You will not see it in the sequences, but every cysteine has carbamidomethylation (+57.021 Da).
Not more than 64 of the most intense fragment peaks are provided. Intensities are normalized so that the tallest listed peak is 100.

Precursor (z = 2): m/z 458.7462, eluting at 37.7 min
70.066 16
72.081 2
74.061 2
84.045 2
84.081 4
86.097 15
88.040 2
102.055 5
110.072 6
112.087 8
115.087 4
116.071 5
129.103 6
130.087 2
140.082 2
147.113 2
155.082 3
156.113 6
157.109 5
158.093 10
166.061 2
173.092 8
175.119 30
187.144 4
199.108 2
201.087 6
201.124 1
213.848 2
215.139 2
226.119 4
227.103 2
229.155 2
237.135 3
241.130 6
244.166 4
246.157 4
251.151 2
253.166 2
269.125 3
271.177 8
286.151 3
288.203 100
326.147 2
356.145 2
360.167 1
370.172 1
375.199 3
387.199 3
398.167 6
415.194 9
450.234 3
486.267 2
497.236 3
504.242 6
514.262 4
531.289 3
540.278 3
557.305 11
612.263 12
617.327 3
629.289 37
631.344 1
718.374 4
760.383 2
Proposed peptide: REEVDLR
Confidence: 99%
Theoretical neutral mass: 915.4774 Da
Bonds covered: 6 of 6
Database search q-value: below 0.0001
Fragment ions: 72.081 -> imm V, 84.045 -> imm E-H2O, 86.097 -> imm L/I, 88.040 -> imm D, 102.055 -> imm E, 112.087 -> imm R-NH3, 157.109 -> y_1-H2O, 158.093 -> y_1-NH3, 175.119 -> y_1, 269.125 -> b_2-NH3, 271.177 -> y_2-NH3, 286.151 -> b_2, 288.203 -> y_2, 387.199 -> a_3, 398.167 -> b_3-NH3, 415.194 -> b_3, 450.234 -> precursor-NH3 2+, 486.267 -> a_4, 497.236 -> b_4-NH3, 514.262 -> b_4, 612.263 -> b_5-NH3, 629.289 -> b_5, 631.344 -> y_5, 760.383 -> y_6
Probably co-isolated: AETLEEAR [z=2] - 201.087 -> b_2, 246.157 -> y_2, 375.199 -> y_3, 504.242 -> y_4, 617.327 -> y_5, 718.374 -> y_6

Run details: organism=Staphylococcus aureus. Sample conditions: strain: SA191REV (sequence type 239); material: cells; medium: LB. Digestion was done with trypsin. Data were collected on Q Exactive HF.